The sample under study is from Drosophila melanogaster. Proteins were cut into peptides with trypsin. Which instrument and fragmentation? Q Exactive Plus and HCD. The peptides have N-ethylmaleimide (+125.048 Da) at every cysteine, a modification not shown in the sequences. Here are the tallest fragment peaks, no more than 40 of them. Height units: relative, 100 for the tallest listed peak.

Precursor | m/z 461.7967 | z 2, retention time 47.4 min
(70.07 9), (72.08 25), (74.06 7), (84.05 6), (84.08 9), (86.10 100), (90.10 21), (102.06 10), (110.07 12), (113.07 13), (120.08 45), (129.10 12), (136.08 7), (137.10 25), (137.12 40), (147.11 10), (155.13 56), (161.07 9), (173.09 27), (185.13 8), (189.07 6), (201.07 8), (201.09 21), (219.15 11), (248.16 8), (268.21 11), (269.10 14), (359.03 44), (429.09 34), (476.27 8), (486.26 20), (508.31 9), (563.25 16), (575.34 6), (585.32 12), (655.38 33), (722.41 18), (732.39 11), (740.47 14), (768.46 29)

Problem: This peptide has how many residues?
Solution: The peptide is 7 residues long.

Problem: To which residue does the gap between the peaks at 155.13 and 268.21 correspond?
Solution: The separation is 113.08, consistent with leucine or isoleucine (L/I) at residue mass 113.08.

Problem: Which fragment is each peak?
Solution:
72.08	immonium V
84.05	immonium E-H2O
86.10	immonium L/I
102.06	immonium E
120.08	immonium F
137.12	y1-H2O
155.13	y1
268.21	y2
508.31	b4
655.38	b5
740.47	a6
768.46	b6

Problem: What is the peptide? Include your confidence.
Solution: LR[+10.0083]EVFLK[+8.0142] (probable, 95%)

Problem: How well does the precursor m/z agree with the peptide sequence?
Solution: By calculation the m/z is 461.7956, which means an error of +2.4 ppm.

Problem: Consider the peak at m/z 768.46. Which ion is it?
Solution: What appears at m/z 768.46 is b6, namely the first 6 residues (LREVFL), charge 1+.